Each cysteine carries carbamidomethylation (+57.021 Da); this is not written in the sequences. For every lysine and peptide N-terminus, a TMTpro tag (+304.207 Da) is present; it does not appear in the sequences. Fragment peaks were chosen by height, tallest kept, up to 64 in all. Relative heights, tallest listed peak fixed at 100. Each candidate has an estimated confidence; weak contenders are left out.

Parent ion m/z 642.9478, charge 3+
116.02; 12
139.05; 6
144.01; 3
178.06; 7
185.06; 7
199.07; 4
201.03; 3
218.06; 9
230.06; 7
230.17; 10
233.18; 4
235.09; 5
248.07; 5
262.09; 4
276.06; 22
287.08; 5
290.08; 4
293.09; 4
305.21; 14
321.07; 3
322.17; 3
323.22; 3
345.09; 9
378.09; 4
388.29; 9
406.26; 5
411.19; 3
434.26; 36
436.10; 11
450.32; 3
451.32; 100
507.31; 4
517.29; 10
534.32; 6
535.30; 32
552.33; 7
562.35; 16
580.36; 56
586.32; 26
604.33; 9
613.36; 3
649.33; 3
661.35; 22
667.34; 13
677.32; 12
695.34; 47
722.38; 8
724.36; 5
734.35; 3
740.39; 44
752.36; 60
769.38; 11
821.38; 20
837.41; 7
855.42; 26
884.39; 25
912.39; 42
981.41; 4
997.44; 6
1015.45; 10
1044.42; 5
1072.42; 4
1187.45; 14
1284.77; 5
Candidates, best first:
- ETCGCCDCEK: 0.99
Elemental formula: C62[13C]14H125N17[15N]4O28S4; Monoisotopic mass: 1925.8237 Da; Precursor mass error: -1.1 ppm; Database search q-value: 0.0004; Protein's organism: Python bivittatus; Neutral mass: 1925.822 Da; Order taken from the database: none
What each peak is: 218.06 internal CG, 248.07 internal CD-CO, 262.09 internal TC, 276.06 internal CD, 290.08 internal CE, 305.21 intact tag, 321.07 internal CC, 378.09 internal CGC, 406.26 a1, 434.26 b1, 436.10 internal CCD, 451.32 y1, 507.31 a2, 517.29 b2-H2O, 535.30 b2, 562.35 y2-H2O, 580.36 y2, 667.34 a3, 677.32 b3-H2O, 695.34 b3, 722.38 y3-H2O, 724.36 a4, 734.35 b4-H2O, 740.39 y3, 752.36 b4, 837.41 y4-H2O, 855.42 y4, 884.39 a5, 912.39 b5, 997.44 y5-H2O, 1015.45 y5, 1044.42 a6, 1072.42 b6, 1187.45 b7

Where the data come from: This sample is of Python bivittatus origin. Digestion: trypsin. Analysis was carried out on Q Exactive HF-X. The software merged each recognised isotope cluster into one peak at charge 1.